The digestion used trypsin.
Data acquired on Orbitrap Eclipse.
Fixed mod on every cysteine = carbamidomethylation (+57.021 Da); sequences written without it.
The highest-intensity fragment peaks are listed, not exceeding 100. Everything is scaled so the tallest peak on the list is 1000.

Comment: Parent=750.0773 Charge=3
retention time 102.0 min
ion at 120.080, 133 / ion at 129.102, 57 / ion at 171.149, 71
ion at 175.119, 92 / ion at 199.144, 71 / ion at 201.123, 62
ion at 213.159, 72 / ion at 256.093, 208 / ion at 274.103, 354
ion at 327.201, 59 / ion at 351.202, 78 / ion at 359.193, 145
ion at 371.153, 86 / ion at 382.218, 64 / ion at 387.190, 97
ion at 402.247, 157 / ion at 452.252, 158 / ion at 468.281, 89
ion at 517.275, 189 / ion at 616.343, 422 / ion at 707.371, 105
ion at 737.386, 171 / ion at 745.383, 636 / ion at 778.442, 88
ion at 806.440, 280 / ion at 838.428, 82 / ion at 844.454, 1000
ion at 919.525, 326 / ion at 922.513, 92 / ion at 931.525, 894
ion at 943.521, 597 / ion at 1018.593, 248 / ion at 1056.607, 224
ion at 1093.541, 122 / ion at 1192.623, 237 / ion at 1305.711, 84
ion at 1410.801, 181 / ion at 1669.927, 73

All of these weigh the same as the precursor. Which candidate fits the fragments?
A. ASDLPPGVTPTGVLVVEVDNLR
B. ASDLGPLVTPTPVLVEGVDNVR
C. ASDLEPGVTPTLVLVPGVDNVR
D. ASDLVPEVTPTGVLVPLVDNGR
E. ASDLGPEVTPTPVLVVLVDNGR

Chosen: A (ASDLPPGVTPTGVLVVEVDNLR). The b and y ions that match come to 16 for A, 4 for B, 4 for C, 4 for D and 4 for E.

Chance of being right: 99%
Annotation: {"171.149": "internal VV-CO", "175.119": "y1", "199.144": "internal VV", "201.123": "internal VT", "213.159": "internal VL", "256.093": "b3-H2O", "274.103": "b3", "351.202": "internal PPGV", "359.193": "a4", "387.190": "b4", "402.247": "y3", "452.252": "internal PPGVT", "468.281": "internal PTGVL", "517.275": "y4", "616.343": "y5", "737.386": "b8", "745.383": "y6", "838.428": "b9", "844.454": "y7", "922.513": "y18-H2O^2", "931.525": "y18^2", "943.521": "y8", "1056.607": "y9", "1192.623": "b13", "1305.711": "b14", "1410.801": "y13"}